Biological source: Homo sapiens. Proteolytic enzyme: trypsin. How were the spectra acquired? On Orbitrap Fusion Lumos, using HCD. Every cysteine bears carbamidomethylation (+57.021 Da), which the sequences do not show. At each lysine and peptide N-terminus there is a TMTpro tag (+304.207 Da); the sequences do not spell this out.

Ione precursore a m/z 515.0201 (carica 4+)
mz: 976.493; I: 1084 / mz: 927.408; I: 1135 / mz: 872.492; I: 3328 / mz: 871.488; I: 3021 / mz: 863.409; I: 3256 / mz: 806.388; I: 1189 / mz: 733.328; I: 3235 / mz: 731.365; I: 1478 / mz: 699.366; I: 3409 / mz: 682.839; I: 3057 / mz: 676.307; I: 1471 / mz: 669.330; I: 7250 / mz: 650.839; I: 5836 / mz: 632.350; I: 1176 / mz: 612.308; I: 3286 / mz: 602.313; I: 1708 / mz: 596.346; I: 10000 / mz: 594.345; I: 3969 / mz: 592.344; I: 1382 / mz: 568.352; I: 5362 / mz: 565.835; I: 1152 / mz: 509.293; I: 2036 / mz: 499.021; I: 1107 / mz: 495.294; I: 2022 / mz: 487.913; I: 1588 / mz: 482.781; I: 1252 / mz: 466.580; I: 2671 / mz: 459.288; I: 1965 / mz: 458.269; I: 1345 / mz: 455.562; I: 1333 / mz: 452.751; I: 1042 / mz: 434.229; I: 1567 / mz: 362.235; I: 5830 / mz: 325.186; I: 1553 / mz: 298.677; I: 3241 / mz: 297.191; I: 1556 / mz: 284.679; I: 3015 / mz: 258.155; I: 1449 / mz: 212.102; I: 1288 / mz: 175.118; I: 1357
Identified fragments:
mz,ion
596.35,b3+
669.33,y6-CH4SO+
650.84,y13-CH4SO++
362.24,b1+
568.35,a3+
594.35,b10++
699.37,y14-CH4SO++
612.31,y5-CH4SO+
863.41,y8-CH4SO+
298.68,b3++
733.33,y6+
682.84,y13++
509.29,b8++
495.29,int. PGGLLG
459.29,b2+
487.91,y14+++
325.19,int. PGGL
731.37,y14++
676.31,y5+
258.16,y2-CH4SO+
175.12,y1+
455.56,y13+++
212.10,int. PGG
806.39,y7-CH4SO+
565.84,b9++
927.41,y8+
499.02,precursor-CH4SO++++
976.49,y9-CH4SO+
452.75,b7++
Best hit: GPHPPGGLLGHGPQEM[Oxidation]R
Estimated probability: 99%
Competing matches: nothing close
PTMs: oxidation on M16
Theoretical neutral mass: 2056.0597 Da
Mass error: -4.1 ppm
Share of listed intensity explained: 79%
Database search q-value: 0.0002
Source protein: pre-mRNA 3' end processing protein WDR33 (WDR33, Q9C0J8)
Residues: 812-828